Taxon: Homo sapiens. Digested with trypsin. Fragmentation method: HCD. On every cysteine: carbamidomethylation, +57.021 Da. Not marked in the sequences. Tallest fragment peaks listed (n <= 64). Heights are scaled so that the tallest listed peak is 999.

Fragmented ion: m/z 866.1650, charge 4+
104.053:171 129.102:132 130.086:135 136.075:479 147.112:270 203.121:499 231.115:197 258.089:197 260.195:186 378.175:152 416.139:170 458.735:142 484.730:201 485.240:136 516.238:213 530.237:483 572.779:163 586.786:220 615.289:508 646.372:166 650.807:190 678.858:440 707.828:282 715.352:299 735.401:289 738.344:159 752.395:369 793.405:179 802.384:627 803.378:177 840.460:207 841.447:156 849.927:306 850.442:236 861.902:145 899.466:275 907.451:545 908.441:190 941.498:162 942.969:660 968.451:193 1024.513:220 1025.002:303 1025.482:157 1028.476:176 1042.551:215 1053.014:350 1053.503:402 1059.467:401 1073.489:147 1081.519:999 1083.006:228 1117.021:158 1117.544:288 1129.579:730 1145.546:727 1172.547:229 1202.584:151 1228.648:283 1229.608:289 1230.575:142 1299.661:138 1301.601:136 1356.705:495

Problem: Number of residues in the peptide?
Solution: Number of residues: 35.

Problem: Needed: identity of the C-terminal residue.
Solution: Lysine, i.e. K.

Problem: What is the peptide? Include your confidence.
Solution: MVGRVGDSPCLGAGGYADNDIGAVSTTGHGESILK
ID confidence: 99%
Alternative assignments: n/a

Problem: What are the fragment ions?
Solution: 147.112 y1 +K, 260.195 y2 +L, 646.372 y6, 840.460 y8 +GH, 941.498 y9 +T, 1042.551 y10 +T, 1129.579 y11 +S, 1228.648 y12 +V, 1356.705 y14 +GA, 678.858 y14^2+, 735.401 y15^2+ +I, 849.927 y17^2+ +ND, 907.451 y18^2+ +D, 942.969 y19^2+ +A, 1053.014 y21^2+ +GY, 1081.519 y22^2+ +G, 1145.546 y24^2+ +GA, 231.115 b2 +MV, 715.352 b7, 802.384 b8 +S, 1059.467 b10 +PC, 530.237 b10^2+, 1172.547 b11 +L, 586.786 b11^2+, 615.289 b12^2+ +G, 650.807 b13^2+ +A, 707.828 b15^2+ +GG, 129.102 y1-18, 130.086 y1-17, 203.121 a2, 861.902 precursor-17^4+, 258.089 internal PC, 416.139 internal ADND, 104.053 immonium M, 136.075 immonium Y